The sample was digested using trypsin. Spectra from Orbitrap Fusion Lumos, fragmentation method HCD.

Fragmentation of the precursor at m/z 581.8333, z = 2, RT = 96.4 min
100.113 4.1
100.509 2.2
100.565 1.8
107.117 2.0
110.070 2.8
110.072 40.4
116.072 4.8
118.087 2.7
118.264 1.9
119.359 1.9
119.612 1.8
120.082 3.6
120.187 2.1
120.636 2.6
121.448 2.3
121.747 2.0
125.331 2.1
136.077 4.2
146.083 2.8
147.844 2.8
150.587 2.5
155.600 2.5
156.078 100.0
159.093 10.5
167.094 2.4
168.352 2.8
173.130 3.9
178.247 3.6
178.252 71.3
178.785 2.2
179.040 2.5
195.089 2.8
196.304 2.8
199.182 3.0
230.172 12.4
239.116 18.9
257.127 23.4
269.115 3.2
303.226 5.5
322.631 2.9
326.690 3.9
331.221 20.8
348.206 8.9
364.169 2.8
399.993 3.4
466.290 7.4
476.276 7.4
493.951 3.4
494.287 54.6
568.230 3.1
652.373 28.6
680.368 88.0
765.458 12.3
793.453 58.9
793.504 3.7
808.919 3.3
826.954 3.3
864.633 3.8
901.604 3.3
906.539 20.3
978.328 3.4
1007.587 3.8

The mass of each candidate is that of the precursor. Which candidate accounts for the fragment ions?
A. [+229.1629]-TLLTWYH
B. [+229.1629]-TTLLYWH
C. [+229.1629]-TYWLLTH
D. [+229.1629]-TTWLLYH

C, [+229.1629]-TYWLLTH. Per candidate, the matched b and y ions number 3 for A, 3 for B, 8 for C and 3 for D.

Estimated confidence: 0.98
Assigned peaks: 110.07 -> immonium H; 136.08 -> immonium Y; 156.08 -> y1; 159.09 -> immonium W; 230.17 -> cleaved tag; 239.12 -> y2-H2O; 257.13 -> y2; 303.23 -> a1; 331.22 -> b1; 466.29 -> a2; 476.28 -> b2-H2O; 494.29 -> b2; 652.37 -> a3; 680.37 -> b3; 765.46 -> a4; 793.45 -> b4; 906.54 -> b5; 1007.59 -> b6